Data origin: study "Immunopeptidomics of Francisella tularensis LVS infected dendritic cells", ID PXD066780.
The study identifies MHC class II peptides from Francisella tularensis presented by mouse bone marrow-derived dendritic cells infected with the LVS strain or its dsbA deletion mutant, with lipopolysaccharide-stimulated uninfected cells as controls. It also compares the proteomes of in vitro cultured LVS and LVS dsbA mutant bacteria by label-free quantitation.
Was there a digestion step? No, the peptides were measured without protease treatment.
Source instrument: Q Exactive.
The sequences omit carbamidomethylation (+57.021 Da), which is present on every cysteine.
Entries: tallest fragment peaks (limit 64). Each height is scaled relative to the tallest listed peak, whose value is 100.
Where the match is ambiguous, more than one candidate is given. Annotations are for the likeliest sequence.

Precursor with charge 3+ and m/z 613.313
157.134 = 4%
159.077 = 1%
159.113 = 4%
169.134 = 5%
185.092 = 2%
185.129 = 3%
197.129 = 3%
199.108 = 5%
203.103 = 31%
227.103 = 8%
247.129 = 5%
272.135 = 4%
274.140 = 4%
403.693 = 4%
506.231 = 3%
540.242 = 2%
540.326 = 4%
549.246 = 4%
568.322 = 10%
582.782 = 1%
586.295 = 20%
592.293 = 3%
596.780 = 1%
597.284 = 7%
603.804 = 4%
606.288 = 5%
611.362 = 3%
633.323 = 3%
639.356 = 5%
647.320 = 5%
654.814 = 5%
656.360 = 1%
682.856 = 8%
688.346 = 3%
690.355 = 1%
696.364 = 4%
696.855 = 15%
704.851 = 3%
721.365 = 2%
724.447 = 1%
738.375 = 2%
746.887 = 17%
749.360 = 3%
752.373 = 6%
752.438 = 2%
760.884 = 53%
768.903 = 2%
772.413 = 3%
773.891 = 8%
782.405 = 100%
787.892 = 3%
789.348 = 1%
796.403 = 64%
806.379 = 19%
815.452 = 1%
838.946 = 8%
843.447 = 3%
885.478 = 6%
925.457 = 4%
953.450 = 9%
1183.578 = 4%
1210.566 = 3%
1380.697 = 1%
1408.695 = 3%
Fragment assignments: y2 (247.129), y8 (885.478), b2 (272.135), b5 (586.295), b6 (749.360), b7 (806.379), b7++ (403.693), b8 (953.450), b10++ (603.804), b11++ (647.320), b12++ (696.855), b13++ (760.884), b14++ (796.403), b7-NH3 (789.348), b12-NH3++ (688.346), b13-NH3++ (752.373), b14-NH3++ (787.892), a6 (721.365), a8 (925.457), internal-AI-CO (157.134), internal-AI (185.129), internal-PRSVQ (568.322), internal-PRSVQA (639.356)
Putative peptide: RDISNYGFPRSVQAID
Confidence: firm
Modifications: none | Calculated mass: 1836.9119 Da | Explained intensity: 48% | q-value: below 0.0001 | Protein: Neutrophil collagenase (Mmp8, O70138) | Order not shown by the fragments: R1-D2, I3-N5, P9-R10, I15-D16